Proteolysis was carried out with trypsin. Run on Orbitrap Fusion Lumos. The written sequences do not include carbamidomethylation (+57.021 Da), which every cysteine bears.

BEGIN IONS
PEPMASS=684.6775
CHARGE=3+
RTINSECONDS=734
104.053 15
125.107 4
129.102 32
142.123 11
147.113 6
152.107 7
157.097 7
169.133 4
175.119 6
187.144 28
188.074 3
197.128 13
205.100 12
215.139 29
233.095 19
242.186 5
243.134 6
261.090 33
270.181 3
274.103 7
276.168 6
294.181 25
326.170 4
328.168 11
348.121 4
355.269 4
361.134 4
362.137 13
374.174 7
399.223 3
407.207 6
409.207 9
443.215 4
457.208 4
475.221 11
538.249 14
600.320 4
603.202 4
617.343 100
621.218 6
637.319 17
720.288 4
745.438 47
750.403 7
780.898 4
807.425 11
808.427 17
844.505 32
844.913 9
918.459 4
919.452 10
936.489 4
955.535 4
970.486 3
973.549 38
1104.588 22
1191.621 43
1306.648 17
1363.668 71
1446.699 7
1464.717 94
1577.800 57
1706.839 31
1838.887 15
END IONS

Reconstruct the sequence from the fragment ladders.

The precursor has m/z 684.6775 and charge 3+, which gives a neutral mass of 2051.011 Da.

Starting from water plus a proton (19.018), the y series reads from the C-terminus:
y1 175.119: +156.101 = R
y2 276.168: +101.049 = T
y3 407.207: +131.039 = M
y5 617.343: +210.136 = a gap (could be L/I + P, in either order)
y6 745.438: +128.095 = K
y7 844.505: +99.067 = V
y8 973.549: +129.044 = E
y9 1104.588: +131.039 = M
y10 1191.621: +87.033 = S
y11 1306.648: +115.027 = D
y12 1363.668: +57.020 = G
y13 1464.717: +101.049 = T
y14 1577.800: +113.083 = L/I
y15 1706.839: +129.039 = E
Last y ion to whole peptide (MH+): 345.18 = a gap of unknown composition

Reading the b ions from the N-terminus, with a proton (1.007) as the start:
b2 215.139: +214.132 = a gap (could be L/I + T, in either order)
b4 475.221: +260.082 = a gap (could be E + M, in either order)

The complement of y 1706.839 lies 131.05 from b 215.139: M

These steps get as far as {214.132}MELTGDSMEVK{210.136}MTR, leaving the gaps open. Any L could be I.

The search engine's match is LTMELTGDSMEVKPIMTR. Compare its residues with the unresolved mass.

214.132 Da is LT, whose residues add up to 214.132.
210.136 Da is PI, whose residues add up to 210.137.
Whole peptide: calculated 2051.010 Da, measured 2051.011.

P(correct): 99%
Peak annotations: 104.053 is immonium M; 175.119 is y1; 187.144 is a2; 197.128 is b2-H2O; 205.100 is TM-CO internal; 215.139 is b2; 233.095 is TM internal; 243.134 is EL internal; 261.090 is ME internal; 274.103 is TGD internal; 276.168 is y2; 328.168 is b3-H2O; 348.121 is SME internal; 361.134 is TGDS internal; 362.137 is TME internal; 374.174 is MEL internal; 407.207 is y3; 457.208 is b4-H2O; 475.221 is b4; 600.320 is y5-NH3; 617.343 is y5; 745.438 is y6; 780.898 is y14-NH3++; 844.505 is y7; 844.913 is y15-H2O++; 919.452 is y16++; 955.535 is y8-H2O; 973.549 is y8; 1104.588 is y9; 1191.621 is y10; 1306.648 is y11; 1363.668 is y12; 1446.699 is y13-H2O; 1464.717 is y13; 1577.800 is y14; 1706.839 is y15